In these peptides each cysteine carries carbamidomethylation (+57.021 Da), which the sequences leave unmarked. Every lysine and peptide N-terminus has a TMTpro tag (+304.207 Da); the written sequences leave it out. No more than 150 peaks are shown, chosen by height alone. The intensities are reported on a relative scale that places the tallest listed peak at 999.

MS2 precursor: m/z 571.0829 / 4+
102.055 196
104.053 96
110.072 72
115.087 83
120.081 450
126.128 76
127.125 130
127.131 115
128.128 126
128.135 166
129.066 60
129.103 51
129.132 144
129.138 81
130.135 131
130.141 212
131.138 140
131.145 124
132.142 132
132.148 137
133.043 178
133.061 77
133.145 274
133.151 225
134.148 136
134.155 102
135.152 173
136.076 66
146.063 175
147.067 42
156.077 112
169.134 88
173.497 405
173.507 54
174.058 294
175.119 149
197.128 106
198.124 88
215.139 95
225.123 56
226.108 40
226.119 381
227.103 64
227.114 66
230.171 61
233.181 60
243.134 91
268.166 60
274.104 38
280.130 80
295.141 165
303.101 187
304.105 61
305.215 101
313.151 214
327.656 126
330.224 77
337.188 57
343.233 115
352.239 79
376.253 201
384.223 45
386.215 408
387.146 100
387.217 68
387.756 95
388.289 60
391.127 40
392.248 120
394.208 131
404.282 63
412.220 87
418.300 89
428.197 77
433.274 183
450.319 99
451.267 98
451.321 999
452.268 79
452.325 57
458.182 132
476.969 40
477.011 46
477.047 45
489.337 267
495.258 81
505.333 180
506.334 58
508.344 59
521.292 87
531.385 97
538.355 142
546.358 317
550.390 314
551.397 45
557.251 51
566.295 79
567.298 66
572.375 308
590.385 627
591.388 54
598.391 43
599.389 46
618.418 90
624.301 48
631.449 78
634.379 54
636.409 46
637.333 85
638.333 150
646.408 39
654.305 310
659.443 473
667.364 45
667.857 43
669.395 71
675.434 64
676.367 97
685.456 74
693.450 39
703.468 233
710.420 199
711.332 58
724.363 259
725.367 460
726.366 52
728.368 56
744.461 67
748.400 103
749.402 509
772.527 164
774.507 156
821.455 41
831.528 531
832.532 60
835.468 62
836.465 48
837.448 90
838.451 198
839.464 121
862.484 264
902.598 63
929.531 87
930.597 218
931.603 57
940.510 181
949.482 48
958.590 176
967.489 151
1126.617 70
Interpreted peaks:
451.321,y1 +K
550.390,y2 +V
710.420,y3 +C
940.510,y5 +TE
1126.617,y7 +SV
676.367,y9 2+ +PQ
376.253,b1 +A
489.337,b2 +I
590.385,b3 +T
703.468,b4 +I
774.507,b5 +A
831.528,b6 +G
930.597,b7 +V
821.455,y4-H2O
667.364,y9-H2O 2+
667.857,y9-NH3 2+
685.456,b4-H2O
902.598,a7
295.141,internal-PQS-H2O
313.151,internal-PQS
391.127,internal-TEC
412.220,internal-VPQS
102.055,imm(E)
133.043,imm(C(cam))
305.215,intact tag
126.128,tag reporter
127.125,tag reporter
127.131,tag reporter
128.128,tag reporter
128.135,tag reporter
129.132,tag reporter
129.138,tag reporter
130.135,tag reporter
130.141,tag reporter
131.138,tag reporter
131.145,tag reporter
132.142,tag reporter
132.148,tag reporter
133.145,tag reporter
133.151,tag reporter
134.148,tag reporter
134.155,tag reporter
135.152,tag reporter
452.325,y1 M+1
551.397,y2 M+1
591.388,b3 M+1
832.532,b6 M+1
931.603,b7 M+1
Proposed peptide: AITIAGVPQSVTECVK
Conf.: 99%
PTMs: only the fixed ones; Chemical formula: C88[13C]14H175N21[15N]4O30S; Mass error: +0.7 ppm; Share of listed intensity explained: 40%; Bonds covered: 12 of 15; Protein match: Poly(rC)-binding protein 1 (Pcbp1, P60335); Residues: 145-160; Organism: Mus musculus; Observed mass: 2280.302 Da; Order not shown by the fragments: P8-Q9, S10-V11, T12-E13

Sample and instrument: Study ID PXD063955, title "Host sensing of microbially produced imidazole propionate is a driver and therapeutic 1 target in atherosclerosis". Sampled organism(s): Mus musculus. The digestion used trypsin. Instrument: Orbitrap Fusion (fragmentation by HCD).